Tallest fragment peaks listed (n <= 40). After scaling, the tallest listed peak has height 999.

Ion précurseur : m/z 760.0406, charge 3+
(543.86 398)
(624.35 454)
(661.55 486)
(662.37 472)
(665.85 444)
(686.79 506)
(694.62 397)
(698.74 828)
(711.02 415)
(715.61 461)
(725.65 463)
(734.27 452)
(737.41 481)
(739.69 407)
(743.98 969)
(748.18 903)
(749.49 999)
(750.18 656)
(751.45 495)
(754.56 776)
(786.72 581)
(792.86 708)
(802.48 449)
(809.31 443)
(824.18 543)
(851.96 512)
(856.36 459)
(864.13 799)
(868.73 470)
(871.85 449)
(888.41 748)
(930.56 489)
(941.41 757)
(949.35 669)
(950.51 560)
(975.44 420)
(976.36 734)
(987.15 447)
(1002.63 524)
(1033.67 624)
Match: (tmt)-VPTFC(cam)DHC(cam)GSLLWGIMR
Probability correct: 95%
Modifications: a TMT 6/10/11-plex tag on the N-terminus, carbamidomethylation on C5 and carbamidomethylation on C8
Molecular formula: C98[13C]4H157N26[15N]O26S3
Monoisotopic mass: 2277.1060 Da
Precursor error: -2.6 ppm
Matched intensity: 12%
Bond coverage: 4 of 16
Protein: Protein kinase C eta type (PRKCH, P24723)
Location: 255-271
Organism: Homo sapiens
Fragment ions: y7 888.41; b6 949.35; b14^2+ 930.56; b15^2+ 987.15; y8 or y16^2+ 975.44

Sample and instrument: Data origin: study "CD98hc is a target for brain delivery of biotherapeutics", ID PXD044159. Taxon: Homo sapiens. Digestion of the proteins employed trypsin. Fragmentation was carried out by CID, with Orbitrap Fusion as the instrument. Fragments were measured at unit resolution, so match them within 0.5 m/z.